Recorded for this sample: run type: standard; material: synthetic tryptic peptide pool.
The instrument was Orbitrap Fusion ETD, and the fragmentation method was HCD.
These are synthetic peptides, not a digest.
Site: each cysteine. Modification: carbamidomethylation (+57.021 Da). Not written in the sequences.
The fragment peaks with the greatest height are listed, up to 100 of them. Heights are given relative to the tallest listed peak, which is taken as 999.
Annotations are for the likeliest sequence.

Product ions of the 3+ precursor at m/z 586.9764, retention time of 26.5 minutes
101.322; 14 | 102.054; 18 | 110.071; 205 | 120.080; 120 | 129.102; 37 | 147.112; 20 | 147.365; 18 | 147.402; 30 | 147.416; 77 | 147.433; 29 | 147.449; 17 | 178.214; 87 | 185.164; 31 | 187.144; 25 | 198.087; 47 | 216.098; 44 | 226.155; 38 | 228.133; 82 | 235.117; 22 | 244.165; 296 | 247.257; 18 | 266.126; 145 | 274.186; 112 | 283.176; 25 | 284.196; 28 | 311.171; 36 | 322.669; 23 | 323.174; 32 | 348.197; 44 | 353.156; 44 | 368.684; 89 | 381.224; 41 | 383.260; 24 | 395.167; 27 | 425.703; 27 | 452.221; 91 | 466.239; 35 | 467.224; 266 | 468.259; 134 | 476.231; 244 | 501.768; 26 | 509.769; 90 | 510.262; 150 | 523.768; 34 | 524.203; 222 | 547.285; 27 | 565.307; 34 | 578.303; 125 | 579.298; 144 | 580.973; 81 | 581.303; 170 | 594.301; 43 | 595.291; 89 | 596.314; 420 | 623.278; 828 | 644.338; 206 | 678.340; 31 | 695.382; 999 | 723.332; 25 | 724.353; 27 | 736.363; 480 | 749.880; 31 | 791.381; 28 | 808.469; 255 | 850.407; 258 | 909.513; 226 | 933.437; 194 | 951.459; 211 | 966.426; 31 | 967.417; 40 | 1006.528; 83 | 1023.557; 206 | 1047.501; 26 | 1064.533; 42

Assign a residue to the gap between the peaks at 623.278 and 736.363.
A difference of 113.085 is observed; it matches leucine or isoleucine (L/I), residue mass 113.084.

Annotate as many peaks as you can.
102.05 immonium E
110.07 immonium H
129.10 y1-H2O
147.11 y1
198.09 b3++
216.10 internal NT
226.16 y2-H2O
228.13 internal IN
235.12 internal HP
244.17 y2
266.13 b2
348.20 y6++
353.16 internal QSH
368.68 b6++
381.22 y3
395.17 b3
425.70 b7++
452.22 internal VQSH
467.22 b8-H2O++
468.26 y4
476.23 b8++
523.77 b9-H2O++
524.20 b4
578.30 y5-H2O
580.97 p-H2O+++
581.30 p-NH3+++
595.29 a5
596.31 y5
623.28 b5
695.38 y6
736.36 b6
808.47 y7
850.41 b7
909.51 y8
933.44 b8-H2O
951.46 b8
1006.53 y9-NH3
1023.56 y9
1047.50 b9-NH3
1064.53 b9

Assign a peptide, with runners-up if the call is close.
HQEEVINTLVQSHPK
P(correct): 99%
Other possibilities: -

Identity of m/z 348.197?
At m/z 348.197: y6++, corresponding to the last 6 residues (VQSHPK), charge 2+.

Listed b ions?
b2, b3, b4, b5, b6, b7, b8 and b9.

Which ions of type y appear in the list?
y1, y2, y3, y4, y5, y6, y7, y8 and y9.

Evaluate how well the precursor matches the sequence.
The m/z calculates to 586.9760, so the error is +0.8 ppm.